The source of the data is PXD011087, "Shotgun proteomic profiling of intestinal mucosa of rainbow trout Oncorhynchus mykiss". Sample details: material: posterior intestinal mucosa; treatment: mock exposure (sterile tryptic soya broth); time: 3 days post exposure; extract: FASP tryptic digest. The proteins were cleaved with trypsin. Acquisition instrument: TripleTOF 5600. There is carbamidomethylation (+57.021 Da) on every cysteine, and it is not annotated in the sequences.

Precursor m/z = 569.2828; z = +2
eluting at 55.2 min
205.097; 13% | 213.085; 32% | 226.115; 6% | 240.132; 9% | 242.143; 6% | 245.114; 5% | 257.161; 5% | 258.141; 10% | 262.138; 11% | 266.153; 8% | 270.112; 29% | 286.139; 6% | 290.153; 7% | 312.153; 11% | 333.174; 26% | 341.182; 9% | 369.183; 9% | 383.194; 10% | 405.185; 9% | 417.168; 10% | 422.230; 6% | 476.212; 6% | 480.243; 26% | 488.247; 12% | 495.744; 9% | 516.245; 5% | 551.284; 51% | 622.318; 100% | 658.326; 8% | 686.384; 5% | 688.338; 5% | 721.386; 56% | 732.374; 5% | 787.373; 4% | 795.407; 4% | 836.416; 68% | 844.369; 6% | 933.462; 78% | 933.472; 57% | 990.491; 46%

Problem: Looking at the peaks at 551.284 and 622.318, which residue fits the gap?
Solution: The gap is 71.034, which matches alanine (A), residue mass 71.037.

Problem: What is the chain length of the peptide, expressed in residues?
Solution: It has 11 residues.

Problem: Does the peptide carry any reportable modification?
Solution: Nope.

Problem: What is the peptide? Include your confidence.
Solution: FGPDVAAFADK [confident]

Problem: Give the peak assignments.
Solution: y6 (622.318) | y8 (836.416) | y9 (933.472) | y7 (721.386) | y5 (551.284) | y10 (990.491) | int. PD (213.085) | y3 (333.174) | y4 (480.243) | b2 (205.097) | a5 (488.247) | y2 (262.138) | int. PDV (312.153) | int. PDVA (383.194) | y10 2+ (495.744) | b7 (658.326) | int. DVA (286.139) | b5 (516.245) | y2-NH3 (245.114) | b8-H2O (787.373)